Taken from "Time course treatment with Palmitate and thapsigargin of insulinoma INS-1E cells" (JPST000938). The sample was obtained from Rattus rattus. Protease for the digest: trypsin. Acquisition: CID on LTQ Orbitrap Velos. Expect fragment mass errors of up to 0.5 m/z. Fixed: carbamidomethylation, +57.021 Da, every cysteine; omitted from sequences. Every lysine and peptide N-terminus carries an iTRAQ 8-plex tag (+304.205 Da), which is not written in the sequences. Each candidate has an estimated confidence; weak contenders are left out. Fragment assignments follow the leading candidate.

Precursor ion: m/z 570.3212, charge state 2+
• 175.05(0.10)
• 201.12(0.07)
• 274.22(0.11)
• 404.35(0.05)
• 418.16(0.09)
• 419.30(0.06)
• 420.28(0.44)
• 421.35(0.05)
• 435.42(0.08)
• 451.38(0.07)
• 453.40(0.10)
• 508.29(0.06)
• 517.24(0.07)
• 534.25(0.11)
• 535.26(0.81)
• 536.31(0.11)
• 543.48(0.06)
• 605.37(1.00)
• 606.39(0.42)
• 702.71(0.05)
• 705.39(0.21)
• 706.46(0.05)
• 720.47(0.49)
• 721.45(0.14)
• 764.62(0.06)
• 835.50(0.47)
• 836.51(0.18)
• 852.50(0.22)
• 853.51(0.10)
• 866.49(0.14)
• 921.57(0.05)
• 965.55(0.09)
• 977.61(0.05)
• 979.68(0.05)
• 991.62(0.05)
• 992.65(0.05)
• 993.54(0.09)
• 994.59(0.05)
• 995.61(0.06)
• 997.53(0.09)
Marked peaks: y(1)+ 175.05, y(3)+ 435.42, y(4)+ 534.25, y(5)+ 605.37, y(6)+ 720.47, b(1)+ 420.28, b(2)+ 535.26, b(4)+ 705.39, b(5)+ 852.50, b(6)+ 965.55, b(2)-H2O+ 517.24, b(1)+ iso1 421.35, b(2)+ iso1 536.31, b(4)+ iso1 706.46, y(6)+ iso1 721.45, b(5)+ iso1 853.51
Peptide call: DDAVFIR
Estimated confidence: 99%
Could also be: none found
Calculated mass: 1138.6289 Da; Error: -0.9 ppm; Intensity explained: 62%; Bond coverage: 6 of 6; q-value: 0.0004; Observed mass: 1138.628 Da